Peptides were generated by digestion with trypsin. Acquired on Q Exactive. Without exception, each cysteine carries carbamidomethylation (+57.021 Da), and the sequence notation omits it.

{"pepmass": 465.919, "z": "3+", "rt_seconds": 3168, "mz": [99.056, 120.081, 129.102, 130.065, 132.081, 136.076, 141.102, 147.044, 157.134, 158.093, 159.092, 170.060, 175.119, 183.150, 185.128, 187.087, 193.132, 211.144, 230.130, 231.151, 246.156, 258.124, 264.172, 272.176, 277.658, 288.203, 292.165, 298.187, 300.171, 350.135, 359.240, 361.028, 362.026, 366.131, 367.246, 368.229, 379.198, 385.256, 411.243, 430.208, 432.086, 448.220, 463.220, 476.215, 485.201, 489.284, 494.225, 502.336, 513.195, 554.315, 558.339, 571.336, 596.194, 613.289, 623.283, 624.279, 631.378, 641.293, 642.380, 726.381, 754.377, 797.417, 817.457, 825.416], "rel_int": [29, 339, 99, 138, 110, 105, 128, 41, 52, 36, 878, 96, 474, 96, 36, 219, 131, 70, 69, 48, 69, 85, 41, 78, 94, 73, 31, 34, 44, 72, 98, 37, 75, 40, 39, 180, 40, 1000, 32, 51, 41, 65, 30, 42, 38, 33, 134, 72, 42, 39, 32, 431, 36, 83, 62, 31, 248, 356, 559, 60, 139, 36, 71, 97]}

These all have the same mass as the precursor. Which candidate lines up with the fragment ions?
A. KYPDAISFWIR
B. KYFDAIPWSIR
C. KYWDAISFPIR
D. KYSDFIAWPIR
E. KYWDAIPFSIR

Answer: D
Matched fragment ions of the b and y series: 4 for A, 3 for B, 5 for C, 11 for D and 3 for E.

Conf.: 0.99
Fragment assignments: 175.119 y1+, 288.203 y2+, 385.256 y3+, 193.132 y3++, 571.336 y4+, 292.165 b2+, 379.198 b3+, 494.225 b4+, 641.293 b5+, 754.377 b6+, 825.416 b7+, 158.093 y1-NH3+, 367.246 y3-H2O+, 368.229 y3-NH3+, 277.658 y4-NH3++, 476.215 b4-H2O+, 623.283 b5-H2O+, 264.172 a2+, 726.381 a6+, 797.417 a7+, 157.134 int. IA-CO, 183.150 int. PI-CO, 185.128 int. IA, 211.144 int. PI, 230.130 int. AW-CO, 258.124 int. AW, 350.135 int. SDF, 366.131 int. YSD, 463.220 int. SDFI, 513.195 int. YSDF, 120.081 imm F, 136.076 imm Y, 159.092 imm W